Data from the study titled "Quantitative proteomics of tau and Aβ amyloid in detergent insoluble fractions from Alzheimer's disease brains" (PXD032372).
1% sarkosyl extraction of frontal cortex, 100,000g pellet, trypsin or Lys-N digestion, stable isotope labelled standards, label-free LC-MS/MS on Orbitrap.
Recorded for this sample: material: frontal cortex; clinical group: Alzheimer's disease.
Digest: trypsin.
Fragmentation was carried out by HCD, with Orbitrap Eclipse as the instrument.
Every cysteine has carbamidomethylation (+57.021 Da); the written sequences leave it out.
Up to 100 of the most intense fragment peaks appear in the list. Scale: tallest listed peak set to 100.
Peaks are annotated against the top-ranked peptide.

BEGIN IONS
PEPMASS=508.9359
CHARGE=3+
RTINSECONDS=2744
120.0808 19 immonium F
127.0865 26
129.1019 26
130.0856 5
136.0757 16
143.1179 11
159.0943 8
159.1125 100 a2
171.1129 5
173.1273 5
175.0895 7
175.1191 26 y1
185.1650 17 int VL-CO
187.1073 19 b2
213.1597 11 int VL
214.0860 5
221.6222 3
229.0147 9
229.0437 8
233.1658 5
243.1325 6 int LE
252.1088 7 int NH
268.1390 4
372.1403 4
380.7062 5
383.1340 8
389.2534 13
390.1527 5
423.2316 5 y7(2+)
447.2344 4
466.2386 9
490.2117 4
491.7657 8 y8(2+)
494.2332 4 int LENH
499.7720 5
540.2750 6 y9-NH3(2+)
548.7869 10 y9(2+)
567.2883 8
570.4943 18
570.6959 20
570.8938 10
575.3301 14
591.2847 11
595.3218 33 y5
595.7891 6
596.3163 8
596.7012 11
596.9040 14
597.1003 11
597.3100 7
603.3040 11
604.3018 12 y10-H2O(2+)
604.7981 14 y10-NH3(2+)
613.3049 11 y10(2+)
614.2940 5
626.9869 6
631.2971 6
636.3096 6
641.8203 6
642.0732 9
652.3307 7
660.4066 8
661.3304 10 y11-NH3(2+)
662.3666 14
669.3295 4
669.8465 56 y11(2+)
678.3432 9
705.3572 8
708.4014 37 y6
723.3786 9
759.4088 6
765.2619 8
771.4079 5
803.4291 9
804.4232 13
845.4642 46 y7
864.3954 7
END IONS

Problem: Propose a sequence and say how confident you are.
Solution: SVLENHHISSVFR, near certain

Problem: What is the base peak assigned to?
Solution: The identity of the m/z 159.1125 peak is a2: the first 2 residues (SV), charge 1+, minus CO.

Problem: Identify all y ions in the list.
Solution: y1, y5, y6, y7, y8, y9, y10 and y11.

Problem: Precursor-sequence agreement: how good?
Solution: Using the theoretical m/z of 508.9354, one obtains an error of +0.9 ppm.